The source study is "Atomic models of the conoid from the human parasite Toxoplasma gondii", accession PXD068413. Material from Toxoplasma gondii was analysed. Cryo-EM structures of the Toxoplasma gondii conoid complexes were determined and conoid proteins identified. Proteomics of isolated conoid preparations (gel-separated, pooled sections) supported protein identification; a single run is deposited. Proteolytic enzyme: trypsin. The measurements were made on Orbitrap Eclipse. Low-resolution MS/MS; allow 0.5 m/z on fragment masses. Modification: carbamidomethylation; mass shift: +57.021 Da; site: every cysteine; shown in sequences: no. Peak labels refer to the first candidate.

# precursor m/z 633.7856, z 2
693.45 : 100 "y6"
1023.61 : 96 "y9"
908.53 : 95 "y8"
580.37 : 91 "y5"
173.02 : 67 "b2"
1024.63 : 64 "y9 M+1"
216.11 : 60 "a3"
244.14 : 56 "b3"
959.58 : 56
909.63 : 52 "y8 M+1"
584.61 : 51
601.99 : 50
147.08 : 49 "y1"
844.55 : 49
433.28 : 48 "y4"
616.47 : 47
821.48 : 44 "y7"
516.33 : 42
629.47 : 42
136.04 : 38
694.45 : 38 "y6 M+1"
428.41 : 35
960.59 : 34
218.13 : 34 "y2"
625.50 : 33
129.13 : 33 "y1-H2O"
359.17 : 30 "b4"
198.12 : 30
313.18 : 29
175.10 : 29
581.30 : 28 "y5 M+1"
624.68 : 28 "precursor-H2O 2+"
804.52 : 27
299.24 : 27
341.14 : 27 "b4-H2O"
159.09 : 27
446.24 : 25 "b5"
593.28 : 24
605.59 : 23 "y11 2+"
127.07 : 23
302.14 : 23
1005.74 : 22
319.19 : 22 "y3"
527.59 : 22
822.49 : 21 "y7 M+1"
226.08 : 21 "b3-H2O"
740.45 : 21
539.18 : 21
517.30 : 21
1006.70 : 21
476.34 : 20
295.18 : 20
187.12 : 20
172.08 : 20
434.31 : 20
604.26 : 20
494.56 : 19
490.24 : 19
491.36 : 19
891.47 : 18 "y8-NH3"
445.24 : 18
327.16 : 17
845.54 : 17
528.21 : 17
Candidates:
1. GN[Deamidated]ADSQLM[Oxidation]NTAK [0.98]
Chemical formula: C49H83N15O22S
Theoretical neutral mass: 1265.5558 Da
Precursor error: +0.7 ppm
Bond coverage: 11 of 11
Protein: ADP/ATP translocase (TGME49_249900, A0A125YLS6)
Residues: 15-26
Observed mass: 1265.557 Da
Order not fixed by the main ion series: none